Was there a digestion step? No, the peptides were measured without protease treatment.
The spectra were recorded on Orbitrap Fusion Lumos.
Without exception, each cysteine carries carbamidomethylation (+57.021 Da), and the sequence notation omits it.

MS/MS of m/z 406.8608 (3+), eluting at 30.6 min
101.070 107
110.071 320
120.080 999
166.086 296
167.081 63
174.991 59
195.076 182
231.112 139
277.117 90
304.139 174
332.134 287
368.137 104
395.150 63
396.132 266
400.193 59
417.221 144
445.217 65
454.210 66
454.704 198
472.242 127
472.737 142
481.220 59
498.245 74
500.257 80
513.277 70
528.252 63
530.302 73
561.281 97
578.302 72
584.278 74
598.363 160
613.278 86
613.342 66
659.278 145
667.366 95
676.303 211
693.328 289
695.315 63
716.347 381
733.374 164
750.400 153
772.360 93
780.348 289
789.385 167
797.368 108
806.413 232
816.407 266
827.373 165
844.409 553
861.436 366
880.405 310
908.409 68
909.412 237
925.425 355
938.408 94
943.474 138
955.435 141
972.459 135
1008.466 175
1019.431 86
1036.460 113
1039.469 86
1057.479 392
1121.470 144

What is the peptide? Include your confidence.
QM(ox)HLDRQQF (prob. 0.99)

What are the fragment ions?
120.080 = immonium F | 925.425 = b7 | 110.071 = immonium H | 166.086 = y1 | 780.348 = b6-17 | 693.328 = y5 | 396.132 = b3-17 | 806.413 = y6 | 676.303 = y5-17 | 454.704 = b7-17(2+) | 789.385 = y6-17 | 733.374 = b6-64 | 943.474 = y7 | 472.242 = y7(2+) | 1036.460 = b8-17 | 797.368 = b6 | 101.070 = a1 | 561.281 = y4-17 | 277.117 = y2-17 | 578.302 = y4 | 513.277 = int. LDRQ | 908.409 = b7-17 | 454.210 = b7-18(2+) | 395.150 = b3-18 | 528.252 = int. DRQQ | 400.193 = int. DRQ

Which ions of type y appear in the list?
y1, y4, y5, y6 and y7.